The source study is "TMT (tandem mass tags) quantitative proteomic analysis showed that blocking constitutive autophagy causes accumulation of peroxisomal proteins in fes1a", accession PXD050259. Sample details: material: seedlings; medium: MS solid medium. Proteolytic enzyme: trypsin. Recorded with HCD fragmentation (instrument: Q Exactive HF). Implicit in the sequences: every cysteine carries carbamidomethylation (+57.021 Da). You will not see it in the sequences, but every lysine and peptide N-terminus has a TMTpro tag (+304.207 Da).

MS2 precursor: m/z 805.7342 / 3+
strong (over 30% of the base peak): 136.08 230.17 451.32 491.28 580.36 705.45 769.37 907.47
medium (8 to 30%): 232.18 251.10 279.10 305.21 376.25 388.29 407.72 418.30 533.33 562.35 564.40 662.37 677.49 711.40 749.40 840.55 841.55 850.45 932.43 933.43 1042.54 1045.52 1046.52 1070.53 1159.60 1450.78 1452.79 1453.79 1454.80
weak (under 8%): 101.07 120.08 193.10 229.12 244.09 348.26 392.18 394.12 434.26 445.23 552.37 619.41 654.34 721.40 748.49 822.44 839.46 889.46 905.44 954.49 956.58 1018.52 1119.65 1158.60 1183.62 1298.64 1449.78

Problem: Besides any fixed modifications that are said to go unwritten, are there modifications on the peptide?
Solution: No, nothing to report.

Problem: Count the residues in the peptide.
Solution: The peptide has 15 residues.

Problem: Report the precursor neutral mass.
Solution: 2414.181 Da = 3 × (m/z − 1.00728).

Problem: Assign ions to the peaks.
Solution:
  451.32 y1
  580.36 y2
  711.40 y3
  839.46 y4
  954.49 y5
  418.30 b1
  533.33 b2
  662.37 b3
  749.40 b4
  850.45 b5
  907.47 b6
  1070.53 b7
  1183.62 b8
  1298.64 b9
  562.35 y2-H2O
  822.44 y4-NH3
  889.46 b6-H2O
  721.40 a4
  1042.54 a7
  229.12 ID internal
  244.09 DQ internal
  251.10 DY-CO internal
  279.10 DY internal
  392.18 YID internal
  394.12 DYD internal
  101.07 imm(Q)
  136.08 imm(Y)
  305.21 cleaved tag

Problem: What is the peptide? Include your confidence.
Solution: LDESTGYIDYDQMEK
Probability correct: 0.99
Close rivals: none in contention
Probably co-isolated: ADYDYLIK/2 at m/z 804.96, with b2 491.28, y2 564.40, b3 654.34, y3 677.49, b4 769.37, y4 840.55, b5 932.43, b6 1045.52, b7 1158.60